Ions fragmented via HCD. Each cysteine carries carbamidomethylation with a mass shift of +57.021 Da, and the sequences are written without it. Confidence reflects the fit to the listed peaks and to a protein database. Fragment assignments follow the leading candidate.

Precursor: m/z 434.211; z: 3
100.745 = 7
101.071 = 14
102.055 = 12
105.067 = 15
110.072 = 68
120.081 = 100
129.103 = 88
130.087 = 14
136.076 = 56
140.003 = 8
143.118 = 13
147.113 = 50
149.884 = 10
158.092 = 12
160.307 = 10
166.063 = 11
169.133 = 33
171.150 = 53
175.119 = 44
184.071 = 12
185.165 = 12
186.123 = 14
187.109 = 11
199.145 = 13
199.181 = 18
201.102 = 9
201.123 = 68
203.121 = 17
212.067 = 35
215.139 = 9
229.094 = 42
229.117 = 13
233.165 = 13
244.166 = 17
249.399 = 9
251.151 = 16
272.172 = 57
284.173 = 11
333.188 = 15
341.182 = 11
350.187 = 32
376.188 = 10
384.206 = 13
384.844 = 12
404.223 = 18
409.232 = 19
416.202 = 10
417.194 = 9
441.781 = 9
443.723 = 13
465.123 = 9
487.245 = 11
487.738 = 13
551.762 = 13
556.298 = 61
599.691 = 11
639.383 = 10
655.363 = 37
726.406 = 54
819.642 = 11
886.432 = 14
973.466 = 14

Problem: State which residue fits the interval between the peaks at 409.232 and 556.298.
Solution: The gap amounts to 147.066; the matching residue is phenylalanine (F) at residue mass 147.068.

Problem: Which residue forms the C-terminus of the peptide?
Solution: R = arginine.

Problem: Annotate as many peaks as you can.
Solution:
m/z 175.119: y1
m/z 272.172: y2
m/z 409.232: y3
m/z 556.298: y4
m/z 655.363: y5
m/z 726.406: y6
m/z 886.432: y7
m/z 443.723: y7^2
m/z 973.466: y8
m/z 487.245: y8^2
m/z 229.094: b2
m/z 158.092: y1-NH3
m/z 212.067: b2-NH3
m/z 187.109: int. VS
m/z 384.206: int. VFH
m/z 110.072: immonium H
m/z 120.081: immonium F

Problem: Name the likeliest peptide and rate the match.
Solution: NNVSCAVFHPR (prob. 99%)

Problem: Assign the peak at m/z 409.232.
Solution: m/z 409.232 is y3: the last 3 residues (HPR), charge 1+.